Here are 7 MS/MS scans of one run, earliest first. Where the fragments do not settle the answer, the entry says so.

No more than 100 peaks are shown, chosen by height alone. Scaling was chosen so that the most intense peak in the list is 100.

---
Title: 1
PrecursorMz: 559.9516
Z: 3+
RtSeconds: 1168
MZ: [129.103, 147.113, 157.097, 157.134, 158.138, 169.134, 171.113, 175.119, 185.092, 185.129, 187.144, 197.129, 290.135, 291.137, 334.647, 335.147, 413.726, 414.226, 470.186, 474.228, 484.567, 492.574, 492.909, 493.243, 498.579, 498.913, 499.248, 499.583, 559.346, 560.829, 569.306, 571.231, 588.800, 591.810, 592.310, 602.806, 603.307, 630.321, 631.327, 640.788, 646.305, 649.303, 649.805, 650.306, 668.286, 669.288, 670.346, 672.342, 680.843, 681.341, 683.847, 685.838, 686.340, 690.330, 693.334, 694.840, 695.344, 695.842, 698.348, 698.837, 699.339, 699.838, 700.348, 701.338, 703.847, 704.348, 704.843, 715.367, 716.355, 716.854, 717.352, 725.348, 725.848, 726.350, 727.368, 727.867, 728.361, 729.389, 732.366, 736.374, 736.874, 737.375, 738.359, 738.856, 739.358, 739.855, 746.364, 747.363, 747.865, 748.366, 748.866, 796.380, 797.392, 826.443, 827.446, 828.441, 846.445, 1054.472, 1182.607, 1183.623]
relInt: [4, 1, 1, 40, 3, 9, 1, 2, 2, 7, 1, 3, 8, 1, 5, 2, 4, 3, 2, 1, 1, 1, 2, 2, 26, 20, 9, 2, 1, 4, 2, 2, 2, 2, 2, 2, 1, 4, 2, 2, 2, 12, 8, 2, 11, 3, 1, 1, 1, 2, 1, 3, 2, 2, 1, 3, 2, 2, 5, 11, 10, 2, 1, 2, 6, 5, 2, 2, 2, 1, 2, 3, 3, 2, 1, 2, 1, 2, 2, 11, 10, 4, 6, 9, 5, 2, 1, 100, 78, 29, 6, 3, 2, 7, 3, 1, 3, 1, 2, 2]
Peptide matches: no peptide assigned

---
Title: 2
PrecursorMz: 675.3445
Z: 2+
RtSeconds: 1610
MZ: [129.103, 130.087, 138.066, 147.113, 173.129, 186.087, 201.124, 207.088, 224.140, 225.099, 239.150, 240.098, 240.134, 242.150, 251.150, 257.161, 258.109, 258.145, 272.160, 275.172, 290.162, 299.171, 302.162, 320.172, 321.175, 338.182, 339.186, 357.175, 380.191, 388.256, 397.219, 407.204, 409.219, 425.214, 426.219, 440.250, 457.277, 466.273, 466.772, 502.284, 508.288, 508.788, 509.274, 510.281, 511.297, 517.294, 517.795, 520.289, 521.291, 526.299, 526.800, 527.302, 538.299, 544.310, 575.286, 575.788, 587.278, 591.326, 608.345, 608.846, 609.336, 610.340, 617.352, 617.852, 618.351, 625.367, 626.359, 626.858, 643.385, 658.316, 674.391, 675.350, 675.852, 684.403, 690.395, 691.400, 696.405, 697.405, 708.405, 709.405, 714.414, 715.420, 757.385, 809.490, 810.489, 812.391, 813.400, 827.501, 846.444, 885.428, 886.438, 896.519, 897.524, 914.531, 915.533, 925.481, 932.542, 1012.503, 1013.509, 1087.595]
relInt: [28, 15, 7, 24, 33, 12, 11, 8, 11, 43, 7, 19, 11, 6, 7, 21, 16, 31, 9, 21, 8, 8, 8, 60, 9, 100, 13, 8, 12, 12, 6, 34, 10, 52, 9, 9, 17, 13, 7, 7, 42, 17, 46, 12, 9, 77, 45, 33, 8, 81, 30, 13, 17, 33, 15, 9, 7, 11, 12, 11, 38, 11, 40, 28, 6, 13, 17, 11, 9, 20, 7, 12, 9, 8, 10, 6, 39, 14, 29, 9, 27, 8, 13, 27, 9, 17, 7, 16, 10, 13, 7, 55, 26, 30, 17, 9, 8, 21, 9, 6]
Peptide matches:
* SLHSIAVSS(+79.97)IQK (moderate)
* SLHSIAVS(+79.97)SIQK (very weak)
Positional isomers that this scan does not fully resolve.
Fragment assignments (top candidate):
b3	338.182
y10-H3PO4²⁺	526.299
b3-H2O	320.172
b4	425.214
int(HS)	225.099
b6	609.336
b4-H2O	407.204
a2	173.129
y5-H3PO4	544.310
b5-H2O	520.289
y2-NH3	258.145
y9-H3PO4	914.531
y10-H3PO4²⁺ isotope	526.800
b7	708.405
y1-H2O	129.103
y7-H3PO4	714.414
y1	147.113
y2	275.172
y2-H2O	257.161
y9	1012.503
b5	538.299
precursor-H3PO4²⁺	626.359
y7	812.391
y4-H3PO4	457.277
y9-H3PO4 isotope	915.533
y8-H3PO4	827.501
y1-NH3	130.087
y10²⁺	575.286
b3 isotope	339.186
y10-H3PO4²⁺ 2nd isotope	527.302
y3	388.256
precursor²⁺	675.350
b6 isotope	610.340
b2	201.124
b6-H2O	591.326
precursor-H3PO4²⁺ isotope	626.858
b7-H2O	690.395
int(HSIA)	409.219
y10²⁺ isotope	575.788
y9 isotope	1013.509
y8	925.481
b4 isotope	426.219
b3-H2O isotope	321.175
b7 isotope	709.405
precursor²⁺ isotope	675.852
int(SIA)	272.160
y7-H3PO4 isotope	715.420
int(HS-H2O)	207.088
b5-H2O isotope	521.291
int(LH)	251.150
y7 isotope	813.400
a4	397.219
b7-H2O isotope	691.400
int(IQ)	242.150

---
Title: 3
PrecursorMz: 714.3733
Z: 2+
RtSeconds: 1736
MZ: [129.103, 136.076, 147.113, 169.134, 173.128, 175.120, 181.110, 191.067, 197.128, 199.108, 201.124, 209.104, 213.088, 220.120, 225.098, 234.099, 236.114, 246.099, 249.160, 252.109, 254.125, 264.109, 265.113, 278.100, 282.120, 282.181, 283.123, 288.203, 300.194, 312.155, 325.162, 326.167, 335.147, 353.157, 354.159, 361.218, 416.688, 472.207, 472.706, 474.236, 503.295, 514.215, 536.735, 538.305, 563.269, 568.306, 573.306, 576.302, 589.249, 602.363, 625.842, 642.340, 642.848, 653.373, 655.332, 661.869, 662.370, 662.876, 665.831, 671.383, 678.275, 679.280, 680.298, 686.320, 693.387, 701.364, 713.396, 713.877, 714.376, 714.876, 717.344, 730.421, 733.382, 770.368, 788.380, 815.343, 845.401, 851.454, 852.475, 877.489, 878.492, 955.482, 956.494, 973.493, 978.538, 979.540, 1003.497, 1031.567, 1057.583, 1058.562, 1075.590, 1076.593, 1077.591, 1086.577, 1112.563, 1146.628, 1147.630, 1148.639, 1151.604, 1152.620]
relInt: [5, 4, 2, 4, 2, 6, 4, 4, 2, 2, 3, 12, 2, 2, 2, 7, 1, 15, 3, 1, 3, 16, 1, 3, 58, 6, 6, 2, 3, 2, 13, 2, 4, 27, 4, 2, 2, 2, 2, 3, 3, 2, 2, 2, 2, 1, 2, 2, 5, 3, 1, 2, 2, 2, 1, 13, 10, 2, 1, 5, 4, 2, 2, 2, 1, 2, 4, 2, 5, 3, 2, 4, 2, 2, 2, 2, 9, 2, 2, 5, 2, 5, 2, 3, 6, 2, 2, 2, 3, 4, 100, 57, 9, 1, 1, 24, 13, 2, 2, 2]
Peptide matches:
* GSHAPTFQVQSIR (very strong)
Fragment assignments:
y9	1075.590
b3	282.120
y9 isotope	1076.593
b4	353.157
y10	1146.628
b3-H2O	264.109
y10 isotope	1147.630
a4	325.162
int(HA)	209.104
y9 2nd isotope	1077.591
b3 isotope	283.123
y1	175.120
y8	978.538
precursor²⁺	714.376
y7	877.489
b4-H2O	335.147
int(HA-CO)	181.110
y6	730.421
b4 isotope	354.159
y9-NH3	1058.562
int(SI)	201.124
y9-H2O	1057.583
y5	602.363
precursor²⁺ isotope	714.876
a3	254.125
y4	503.295
int(PTFQ)	474.236
int(PTFQV)	573.306
int(SI-CO)	173.128
a4 isotope	326.167
y7 isotope	878.492
y10 2nd isotope	1148.639
y8 isotope	979.540
y2	288.203
int(SH)	225.098
int(PT)	199.108
int(PTFQVQ)	701.364
b3-H2O isotope	265.113

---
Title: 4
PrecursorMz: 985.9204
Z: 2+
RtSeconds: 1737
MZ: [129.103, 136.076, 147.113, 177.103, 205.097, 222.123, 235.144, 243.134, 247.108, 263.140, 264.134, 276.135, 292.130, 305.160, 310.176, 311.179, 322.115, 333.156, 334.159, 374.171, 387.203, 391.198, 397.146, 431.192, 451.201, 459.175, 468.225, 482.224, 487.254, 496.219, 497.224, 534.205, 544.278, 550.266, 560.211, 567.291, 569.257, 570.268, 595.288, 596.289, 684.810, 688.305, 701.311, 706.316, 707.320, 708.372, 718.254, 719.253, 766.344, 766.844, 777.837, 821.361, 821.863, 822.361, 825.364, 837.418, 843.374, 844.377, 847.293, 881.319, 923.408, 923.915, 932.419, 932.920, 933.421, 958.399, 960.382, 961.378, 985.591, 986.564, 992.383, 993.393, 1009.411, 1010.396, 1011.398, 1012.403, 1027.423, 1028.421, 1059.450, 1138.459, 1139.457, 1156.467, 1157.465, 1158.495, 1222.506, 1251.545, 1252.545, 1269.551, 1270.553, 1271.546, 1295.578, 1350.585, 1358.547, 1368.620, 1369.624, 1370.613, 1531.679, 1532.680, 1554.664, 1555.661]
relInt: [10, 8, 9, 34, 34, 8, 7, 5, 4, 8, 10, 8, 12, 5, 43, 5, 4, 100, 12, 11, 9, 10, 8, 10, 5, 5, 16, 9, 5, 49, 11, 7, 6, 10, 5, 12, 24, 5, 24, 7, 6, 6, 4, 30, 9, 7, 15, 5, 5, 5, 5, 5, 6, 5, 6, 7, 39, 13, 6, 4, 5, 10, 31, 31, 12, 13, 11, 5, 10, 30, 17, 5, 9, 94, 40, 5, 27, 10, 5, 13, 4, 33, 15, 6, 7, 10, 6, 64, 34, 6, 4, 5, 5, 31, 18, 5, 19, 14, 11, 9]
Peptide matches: no peptide assigned

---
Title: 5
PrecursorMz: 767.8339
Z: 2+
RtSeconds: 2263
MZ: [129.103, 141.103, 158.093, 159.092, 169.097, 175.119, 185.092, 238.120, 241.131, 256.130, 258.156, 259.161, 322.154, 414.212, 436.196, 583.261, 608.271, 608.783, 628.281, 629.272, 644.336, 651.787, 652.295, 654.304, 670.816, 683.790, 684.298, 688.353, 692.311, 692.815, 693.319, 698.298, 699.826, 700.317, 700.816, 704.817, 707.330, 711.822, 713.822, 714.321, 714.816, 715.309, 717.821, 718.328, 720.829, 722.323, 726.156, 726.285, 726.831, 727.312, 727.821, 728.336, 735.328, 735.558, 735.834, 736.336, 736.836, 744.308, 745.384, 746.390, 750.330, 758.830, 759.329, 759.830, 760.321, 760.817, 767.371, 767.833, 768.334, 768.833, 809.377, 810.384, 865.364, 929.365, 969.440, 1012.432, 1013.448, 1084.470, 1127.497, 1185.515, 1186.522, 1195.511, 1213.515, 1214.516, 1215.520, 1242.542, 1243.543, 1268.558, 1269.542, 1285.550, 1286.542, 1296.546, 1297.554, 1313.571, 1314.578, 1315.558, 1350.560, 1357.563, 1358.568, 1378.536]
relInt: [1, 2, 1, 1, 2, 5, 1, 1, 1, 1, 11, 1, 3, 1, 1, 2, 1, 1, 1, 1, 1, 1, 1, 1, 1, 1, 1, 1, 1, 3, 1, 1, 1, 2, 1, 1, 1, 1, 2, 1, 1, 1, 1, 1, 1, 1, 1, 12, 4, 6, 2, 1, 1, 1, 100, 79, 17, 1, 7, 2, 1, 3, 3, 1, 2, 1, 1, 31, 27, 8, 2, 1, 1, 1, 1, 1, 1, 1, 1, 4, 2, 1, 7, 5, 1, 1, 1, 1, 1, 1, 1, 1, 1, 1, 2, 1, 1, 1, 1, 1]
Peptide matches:
* APSWFDTGLSEM(+15.99)R and a sodium ion in place of a proton (+21.982 Da), position not fixed by the fragments (very weak)
Fragment assignments:
precursor-CH4SO²⁺	735.834
precursor-CH4SO²⁺ isotope	736.336
precursor²⁺	767.833
precursor²⁺ isotope	768.334
precursor-CH4SO²⁺ 2nd isotope	736.836
b6	726.285
y2-CH4SO	258.156
precursor²⁺ 2nd isotope	768.833
y7-CH4SO	745.384
b11	1213.515
b11 isotope	1214.516
y1	175.119
a11	1185.515
y2	322.154
precursor-H2O²⁺	758.830
precursor-H2O²⁺ isotope	759.329
y7-CH4SO isotope	746.390
a11 isotope	1186.522
y7	809.377
a2	141.103
b2	169.097
y11-CH4SO²⁺	651.787
precursor-H2O²⁺ 2nd isotope	759.830
b12-CH4SO	1296.546
y2-CH4SO isotope	259.161
y6-CH4SO	644.336
y7 isotope	810.384
b3	256.130
y11²⁺	683.790
b11 2nd isotope	1215.520
immonium W	159.092
b12-CH4SO isotope	1297.554
y11-CH4SO²⁺ isotope	652.295
b10	1084.470
y1-NH3	158.093
b11-H2O	1195.511
y8-NH3	929.365
y11²⁺ isotope	684.298
b3-H2O	238.120

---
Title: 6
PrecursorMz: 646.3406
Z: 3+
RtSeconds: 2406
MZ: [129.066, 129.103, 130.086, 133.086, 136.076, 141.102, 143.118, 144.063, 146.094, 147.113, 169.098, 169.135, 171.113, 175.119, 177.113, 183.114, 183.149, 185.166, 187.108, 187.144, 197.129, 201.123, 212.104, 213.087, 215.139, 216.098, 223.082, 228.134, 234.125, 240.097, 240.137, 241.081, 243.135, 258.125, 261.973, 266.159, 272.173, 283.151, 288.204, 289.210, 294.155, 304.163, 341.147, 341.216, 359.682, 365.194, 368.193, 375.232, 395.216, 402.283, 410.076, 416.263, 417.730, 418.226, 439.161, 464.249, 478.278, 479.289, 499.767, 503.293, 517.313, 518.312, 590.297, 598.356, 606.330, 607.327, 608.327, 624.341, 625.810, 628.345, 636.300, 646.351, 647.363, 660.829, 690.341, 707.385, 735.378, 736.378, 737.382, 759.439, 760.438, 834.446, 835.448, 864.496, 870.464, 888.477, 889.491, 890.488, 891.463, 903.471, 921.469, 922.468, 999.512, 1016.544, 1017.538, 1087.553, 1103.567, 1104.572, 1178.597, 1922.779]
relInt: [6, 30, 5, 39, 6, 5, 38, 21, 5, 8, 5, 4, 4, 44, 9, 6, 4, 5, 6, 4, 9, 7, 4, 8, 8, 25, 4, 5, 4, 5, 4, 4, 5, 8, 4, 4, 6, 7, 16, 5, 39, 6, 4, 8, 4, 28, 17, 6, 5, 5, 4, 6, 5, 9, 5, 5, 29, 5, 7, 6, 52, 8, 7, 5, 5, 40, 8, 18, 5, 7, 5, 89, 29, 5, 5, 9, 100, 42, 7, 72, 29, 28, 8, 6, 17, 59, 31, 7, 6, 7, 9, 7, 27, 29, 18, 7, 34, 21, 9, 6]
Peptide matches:
* (+57.02)-VHALEQVSQELETQLR (weak)
* VH(+57.02)ALEQVSQELETQLR (very weak)
Positional isomers that this scan does not fully resolve.
Fragment assignments (top candidate):
b6	735.378
y6	759.439
y7	888.477
y4	517.313
y1	175.119
b6 isotope	736.378
b5	607.327
b2	294.155
y9	1103.567
a1	129.103
b4	478.278
y6 isotope	760.438
y8	1016.544
b7	834.446
b3	365.194
y8-NH3	999.512
int(SQ)	216.098
y9 isotope	1104.572
b6²⁺	368.193
y7-H2O	870.464
y2	288.204
b8	921.469
b10	1178.597
a6	707.385
b5 isotope	608.327
int(LE-CO)	215.139
y4 isotope	518.312
b7 isotope	835.448
b6 2nd isotope	737.382
y5-H2O	628.345
y8-H2O²⁺	499.767
b8 isotope	922.468
b8-H2O	903.471
y3	416.263
int(VS)	187.108
b5²⁺	304.163
int(QV)	228.134
int(VS-H2O)	169.098
b7²⁺	417.730
int(LE)	243.135
b6-NH3²⁺	359.682
a2	266.159

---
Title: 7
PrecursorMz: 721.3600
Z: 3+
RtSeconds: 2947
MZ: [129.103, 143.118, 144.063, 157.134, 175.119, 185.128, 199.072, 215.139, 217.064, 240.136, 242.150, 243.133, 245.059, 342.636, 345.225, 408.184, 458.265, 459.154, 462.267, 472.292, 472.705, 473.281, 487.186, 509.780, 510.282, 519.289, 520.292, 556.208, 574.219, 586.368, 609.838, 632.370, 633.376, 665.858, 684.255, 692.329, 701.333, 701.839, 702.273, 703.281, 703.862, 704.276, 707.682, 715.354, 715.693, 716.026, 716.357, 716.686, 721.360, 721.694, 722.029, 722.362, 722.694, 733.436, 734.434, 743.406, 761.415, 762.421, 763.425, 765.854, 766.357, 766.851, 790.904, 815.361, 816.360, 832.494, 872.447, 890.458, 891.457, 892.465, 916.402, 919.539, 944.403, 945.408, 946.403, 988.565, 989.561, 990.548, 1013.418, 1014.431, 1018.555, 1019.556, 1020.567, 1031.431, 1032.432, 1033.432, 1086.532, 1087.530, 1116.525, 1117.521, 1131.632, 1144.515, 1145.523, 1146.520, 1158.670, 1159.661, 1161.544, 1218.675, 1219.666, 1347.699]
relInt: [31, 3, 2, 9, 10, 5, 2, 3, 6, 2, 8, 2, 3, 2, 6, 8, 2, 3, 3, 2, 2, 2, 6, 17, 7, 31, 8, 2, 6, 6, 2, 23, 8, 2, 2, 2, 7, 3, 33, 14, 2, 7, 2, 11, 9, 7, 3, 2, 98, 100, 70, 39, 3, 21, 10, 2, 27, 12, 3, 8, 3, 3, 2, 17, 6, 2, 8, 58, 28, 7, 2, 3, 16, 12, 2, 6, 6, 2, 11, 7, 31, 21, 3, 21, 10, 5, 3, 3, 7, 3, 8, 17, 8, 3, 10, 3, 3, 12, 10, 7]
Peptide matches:
* M(+15.99)D(-18.01)LESQIESLKEELGSLSR (moderate)
* M(+15.99)DLE(-18.01)SQIESLKEELGSLSR (very weak)
Positional isomers that this scan does not fully resolve.
Fragment assignments (top candidate):
precursor³⁺ isotope	721.694
precursor³⁺	721.360
precursor³⁺ 2nd isotope	722.029
y8	890.458
precursor³⁺ 3rd isotope	722.362
b6	702.273
y5	519.289
y9	1018.555
y8 isotope	891.457
y7	761.415
y6	632.370
y9 isotope	1019.556
b9	1031.431
b7	815.361
b10	1144.515
y9²⁺	509.780
b8	944.403
b6 isotope	703.281
y11	1218.675
y7 isotope	762.421
b8 isotope	945.408
precursor-H2O³⁺	715.354
b9-H2O	1013.418
b9 isotope	1032.432
y1	175.119
precursor-H2O³⁺ isotope	715.693
int(QI)	242.150
b13²⁺	765.854
y8-H2O	872.447
b10 isotope	1145.523
y6 isotope	633.376
y10	1131.632
y5 isotope	520.292
b12²⁺	701.333
precursor-H2O³⁺ 2nd isotope	716.026
y8 2nd isotope	892.465
y9²⁺ isotope	510.282
a10	1116.525
b7 isotope	816.360
b4	487.186
a2	217.064
b5	574.219
b9 2nd isotope	1033.432
precursor-H2O³⁺ 3rd isotope	716.357
y4	462.267
a10 isotope	1117.521
b13²⁺ isotope	766.357
b10 2nd isotope	1146.520
y9 2nd isotope	1020.567
int(LE-CO)	215.139
b2	245.059
b12²⁺ isotope	701.839
y7 2nd isotope	763.425
b12-H2O²⁺	692.329
y11²⁺	609.838
int(LE)	243.133
b8 2nd isotope	946.403
b5-H2O	556.208
y7-H2O	743.406
a8	916.402

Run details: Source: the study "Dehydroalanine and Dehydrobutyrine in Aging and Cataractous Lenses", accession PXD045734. The sample under study is from Homo sapiens. Sample details: material: lens fiber cells; extract: urea-insoluble fraction. Proteins were subjected to digestion with trypsin. Precursors were fragmented using HCD; instrument: Q Exactive.